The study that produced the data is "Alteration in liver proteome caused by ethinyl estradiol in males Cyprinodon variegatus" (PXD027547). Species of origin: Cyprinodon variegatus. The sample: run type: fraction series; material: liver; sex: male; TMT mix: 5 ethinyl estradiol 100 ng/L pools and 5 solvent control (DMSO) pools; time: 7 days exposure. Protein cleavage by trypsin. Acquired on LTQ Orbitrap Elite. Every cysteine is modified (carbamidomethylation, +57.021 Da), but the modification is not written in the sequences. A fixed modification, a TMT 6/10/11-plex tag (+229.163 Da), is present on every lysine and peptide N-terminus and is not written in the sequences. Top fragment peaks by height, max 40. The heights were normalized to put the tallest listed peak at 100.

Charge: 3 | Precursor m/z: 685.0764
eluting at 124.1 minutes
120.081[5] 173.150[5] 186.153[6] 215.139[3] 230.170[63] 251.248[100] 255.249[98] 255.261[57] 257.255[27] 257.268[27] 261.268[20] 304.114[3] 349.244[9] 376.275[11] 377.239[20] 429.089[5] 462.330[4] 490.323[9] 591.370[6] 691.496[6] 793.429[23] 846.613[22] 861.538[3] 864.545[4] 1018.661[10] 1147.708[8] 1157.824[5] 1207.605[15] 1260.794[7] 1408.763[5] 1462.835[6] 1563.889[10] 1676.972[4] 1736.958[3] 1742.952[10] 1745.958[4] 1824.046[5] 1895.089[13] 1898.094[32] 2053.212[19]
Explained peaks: 120.081 -> imm F, 230.170 -> tag ion, 304.114 -> internal TSD, 349.244 -> a1, 376.275 -> y1, 377.239 -> b1, 462.330 -> a2, 490.323 -> b2, 591.370 -> b3, 793.429 -> b5, 846.613 -> y3, 1018.661 -> y5, 1147.708 -> y6, 1207.605 -> b9, 1260.794 -> y7, 1462.835 -> y9, 1563.889 -> y10, 1676.972 -> y11, 2053.212 -> precursor
Candidates, best first:
1. FLTSDIEGDIKK (99%)
Modified residues: only the fixed ones
Molecular formula: C85[13C]12H160N17[15N]3O27
Monoisotopic mass: 2052.2075 Da
Error: -0.1 ppm
Intensity explained: 37%
Bond coverage: 8 of 11
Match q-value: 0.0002
From protein: Glutathione peroxidase (A0A3Q2C6F1)
Protein positions: 167-178
Order not fixed by the main ion series: S4-D5, G8-D9, I10-K11